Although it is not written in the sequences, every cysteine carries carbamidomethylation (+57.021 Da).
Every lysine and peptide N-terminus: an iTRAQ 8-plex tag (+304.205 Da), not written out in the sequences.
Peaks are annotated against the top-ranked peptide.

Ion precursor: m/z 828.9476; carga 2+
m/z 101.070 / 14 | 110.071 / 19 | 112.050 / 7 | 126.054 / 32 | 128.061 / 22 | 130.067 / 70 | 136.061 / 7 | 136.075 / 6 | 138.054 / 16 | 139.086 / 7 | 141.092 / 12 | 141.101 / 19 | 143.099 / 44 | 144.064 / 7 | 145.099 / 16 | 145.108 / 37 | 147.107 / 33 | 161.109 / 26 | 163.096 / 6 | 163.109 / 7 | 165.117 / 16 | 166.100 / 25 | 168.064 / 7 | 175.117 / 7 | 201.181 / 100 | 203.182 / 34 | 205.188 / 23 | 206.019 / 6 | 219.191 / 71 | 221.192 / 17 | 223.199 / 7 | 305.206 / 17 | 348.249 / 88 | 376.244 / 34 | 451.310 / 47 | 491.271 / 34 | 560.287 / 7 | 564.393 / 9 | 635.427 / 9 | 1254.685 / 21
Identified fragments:
y1 +K 451.310
y2 +I 564.393
y3 +A 635.427
b1 +A 376.244
b2 +D 491.271
b3-H3PO4 560.287
a1 348.249
imm(H) 110.071
intact tag 305.206
Peptide candidates:
1. ADS[Phospho]GHGIAIK | 99%
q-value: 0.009 | Source protein: AT30011p (Dmel\CG7164, Q9VLX3) | Position in protein: 128-137 | Neutral mass: 1655.881 Da | Order taken from the database: S3-I7

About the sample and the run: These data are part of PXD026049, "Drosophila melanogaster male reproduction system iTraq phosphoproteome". The sample was obtained from Drosophila melanogaster. Protease for the digest: trypsin. Acquisition: HCD on Q Exactive HF.